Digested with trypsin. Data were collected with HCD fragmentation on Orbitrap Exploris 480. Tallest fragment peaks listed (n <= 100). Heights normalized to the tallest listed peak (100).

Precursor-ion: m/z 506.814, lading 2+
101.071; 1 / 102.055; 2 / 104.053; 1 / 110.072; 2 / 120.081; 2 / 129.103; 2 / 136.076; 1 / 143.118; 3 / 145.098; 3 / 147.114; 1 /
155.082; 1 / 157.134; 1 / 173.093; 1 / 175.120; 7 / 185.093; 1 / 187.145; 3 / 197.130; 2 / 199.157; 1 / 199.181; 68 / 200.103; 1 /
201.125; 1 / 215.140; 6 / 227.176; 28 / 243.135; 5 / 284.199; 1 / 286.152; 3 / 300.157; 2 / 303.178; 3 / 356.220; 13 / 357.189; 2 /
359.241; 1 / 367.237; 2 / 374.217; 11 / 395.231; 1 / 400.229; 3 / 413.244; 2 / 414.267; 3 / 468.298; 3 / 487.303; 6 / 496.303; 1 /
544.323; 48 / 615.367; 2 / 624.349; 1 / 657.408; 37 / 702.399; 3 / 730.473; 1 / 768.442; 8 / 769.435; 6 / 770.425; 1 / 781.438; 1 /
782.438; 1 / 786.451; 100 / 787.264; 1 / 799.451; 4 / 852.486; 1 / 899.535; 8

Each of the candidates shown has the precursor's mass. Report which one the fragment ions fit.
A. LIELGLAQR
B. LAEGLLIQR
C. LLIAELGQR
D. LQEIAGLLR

A fits best. Matches (b and y ions) = 10 for A, 3 for B, 5 for C and 2 for D.

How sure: very high
Peaks accounted for:
101.071  immonium Q
102.055  immonium E
175.120  y1
199.181  a2
200.103  internal AQ
215.140  internal IE-CO
227.176  b2
243.135  internal IE
284.199  internal LGL
286.152  y2-NH3
300.157  internal ELG
303.178  y2
356.220  b3
357.189  y3-NH3
374.217  y3
413.244  internal IELG
487.303  y4
544.323  y5
657.408  y6
768.442  y7-H2O
786.451  y7
899.535  y8